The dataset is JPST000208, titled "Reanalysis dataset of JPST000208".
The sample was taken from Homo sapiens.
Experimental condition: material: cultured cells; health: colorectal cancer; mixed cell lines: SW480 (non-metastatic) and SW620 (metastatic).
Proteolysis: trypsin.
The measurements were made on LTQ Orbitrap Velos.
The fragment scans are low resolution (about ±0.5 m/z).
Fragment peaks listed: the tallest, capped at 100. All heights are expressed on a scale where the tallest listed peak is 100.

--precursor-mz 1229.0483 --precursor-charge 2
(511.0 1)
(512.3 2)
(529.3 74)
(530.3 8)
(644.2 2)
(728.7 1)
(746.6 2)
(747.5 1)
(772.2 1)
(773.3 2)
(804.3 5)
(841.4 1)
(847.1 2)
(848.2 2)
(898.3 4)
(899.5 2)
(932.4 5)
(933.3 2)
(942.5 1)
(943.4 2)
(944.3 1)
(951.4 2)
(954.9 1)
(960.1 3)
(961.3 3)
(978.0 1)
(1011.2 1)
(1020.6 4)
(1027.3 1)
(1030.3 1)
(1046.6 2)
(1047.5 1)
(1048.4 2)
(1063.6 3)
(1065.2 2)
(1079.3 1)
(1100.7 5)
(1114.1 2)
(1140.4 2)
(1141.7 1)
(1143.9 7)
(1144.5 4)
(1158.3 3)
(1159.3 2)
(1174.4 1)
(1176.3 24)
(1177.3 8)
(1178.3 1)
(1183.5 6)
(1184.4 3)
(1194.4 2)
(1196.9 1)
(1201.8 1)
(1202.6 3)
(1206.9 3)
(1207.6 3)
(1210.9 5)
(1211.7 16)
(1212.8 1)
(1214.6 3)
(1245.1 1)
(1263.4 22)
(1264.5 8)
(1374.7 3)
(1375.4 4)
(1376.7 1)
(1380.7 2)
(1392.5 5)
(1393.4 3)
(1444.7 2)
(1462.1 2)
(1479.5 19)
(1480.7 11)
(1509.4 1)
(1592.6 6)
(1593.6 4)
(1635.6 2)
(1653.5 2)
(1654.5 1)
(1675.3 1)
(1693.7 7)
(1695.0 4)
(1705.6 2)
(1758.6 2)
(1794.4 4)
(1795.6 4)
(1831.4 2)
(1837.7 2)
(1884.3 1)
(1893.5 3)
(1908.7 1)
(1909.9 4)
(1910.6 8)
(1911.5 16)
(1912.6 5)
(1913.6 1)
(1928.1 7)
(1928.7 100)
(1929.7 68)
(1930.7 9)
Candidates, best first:
- GISC[Carbamidomethyl]MNTTLSESPFKC[Carbamidomethyl]DPDAAR [99%]
Error: +2.0 ppm
Explained intensity: 65%
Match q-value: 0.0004
Protein match: Inorganic pyrophosphatase (PPA1, Q15181)
Taxon: Homo sapiens
Stretches of unproven order: G1-I2, S3-C4, M5-T7, S12-F14, P18-R22
Fragment assignments:
ion	m/z
y(5)	529.3
y(6)	644.2
y(7)	804.3
y(8)	932.4
y(12)	1392.5
y(13)	1479.5
y(14)	1592.6
y(15)	1693.7
y(18)^2	1020.6
y(20)^2	1143.9
b(11)	1194.4
b(17)	1928.7
y(12)-18	1374.7
y(12)-17	1375.4
b(8)-17	848.2
b(17)-18	1910.6
y(10) or b(11)-18	1176.3
y(11) or b(12)-18	1263.4
y(5) iso1	530.3
y(8) iso1	933.3
y(12) iso1	1393.4
y(13) iso1	1480.7
y(14) iso1	1593.6
b(17) iso1	1929.7